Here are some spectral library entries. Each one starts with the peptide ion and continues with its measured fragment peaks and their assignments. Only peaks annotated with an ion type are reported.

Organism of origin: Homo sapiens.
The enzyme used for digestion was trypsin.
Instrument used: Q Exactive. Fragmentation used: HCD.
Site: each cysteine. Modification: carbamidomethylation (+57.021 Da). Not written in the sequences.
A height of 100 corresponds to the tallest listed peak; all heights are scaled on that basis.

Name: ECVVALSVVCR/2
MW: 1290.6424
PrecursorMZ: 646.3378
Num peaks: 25
102.0563 22 a1
133.0434 10 imm C(cam)
143.1190 7 internal-VA-CO
171.1157 8 internal-VA
171.1516 17 internal-VV-CO
173.1301 9 internal-LS-CO
175.1214 24 y1
187.1108 8 internal-SV
199.1462 8 internal-VV
201.1268 22 internal-LS
260.1107 10 internal-CV
272.0721 36 b2-H2O
290.0834 55 b2
371.1387 40 b3-H2O
389.1521 29 b3
434.2185 10 y3
470.2154 18 b4-H2O
533.2855 13 y4
541.2574 10 b5-H2O
620.3295 62 y5
637.3265 12 p-H2O++
733.4099 54 y6
804.4477 100 y7
903.5162 82 y8
1002.5932 43 y9
Estimated confidence: almost certain